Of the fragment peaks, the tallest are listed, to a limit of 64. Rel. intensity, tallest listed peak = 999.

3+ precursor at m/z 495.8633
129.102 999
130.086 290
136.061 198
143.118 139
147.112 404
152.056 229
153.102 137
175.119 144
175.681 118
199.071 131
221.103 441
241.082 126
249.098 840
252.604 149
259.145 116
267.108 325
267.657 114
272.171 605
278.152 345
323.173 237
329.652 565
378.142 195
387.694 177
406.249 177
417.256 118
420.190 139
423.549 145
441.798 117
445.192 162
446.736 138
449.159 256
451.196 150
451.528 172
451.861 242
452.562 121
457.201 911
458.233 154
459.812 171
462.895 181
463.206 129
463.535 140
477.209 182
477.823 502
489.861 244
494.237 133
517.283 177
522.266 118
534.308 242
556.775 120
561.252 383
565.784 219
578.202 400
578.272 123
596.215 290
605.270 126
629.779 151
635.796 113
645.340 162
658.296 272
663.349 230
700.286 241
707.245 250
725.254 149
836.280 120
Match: EHMS[Phospho]EEEQKMK
How sure: 99%
Other contenders: none close
Formula: C56H93N16O25PS2
Calculated mass: 1484.5677 Da
Error: +0.3 ppm
Intensity explained: 41%
Precursor neutral mass: 1484.568 Da
What each peak is: 129.102 is y1-H2O; 249.098 is b2-H2O; 147.112 is y1; 561.252 is y9-H3PO4 2+; 278.152 is y2; 267.108 is b2; 596.215 is b5-H3PO4; 130.086 is y1-NH3; 489.861 is precursor-H2O 3+; 534.308 is y4; 323.173 is y5-H2O 2+; 663.349 is y5; 406.249 is y3; 387.694 is y6-H2O 2+; 517.283 is y4-NH3; 645.340 is y5-H2O; 629.779 is y10-H3PO4 2+; 725.254 is b6-H3PO4; 463.535 is precursor-H3PO4 3+ iso1; 463.206 is precursor-H3PO4 3+; 259.145 is y4-NH3 2+; 267.657 is y4 2+

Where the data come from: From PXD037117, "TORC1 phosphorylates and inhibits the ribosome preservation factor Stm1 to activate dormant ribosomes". Species listed for the study: Saccharomyces cerevisiae and Homo sapiens. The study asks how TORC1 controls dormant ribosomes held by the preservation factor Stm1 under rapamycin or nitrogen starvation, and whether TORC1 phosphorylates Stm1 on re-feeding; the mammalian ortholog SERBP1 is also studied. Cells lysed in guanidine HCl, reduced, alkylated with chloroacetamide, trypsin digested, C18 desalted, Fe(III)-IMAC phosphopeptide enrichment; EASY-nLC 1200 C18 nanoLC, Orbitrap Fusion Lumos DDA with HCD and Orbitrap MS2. Experimental condition: extract: phosphopeptides (Fe(III)-IMAC enrichment). Analysis was carried out on Orbitrap Fusion Lumos.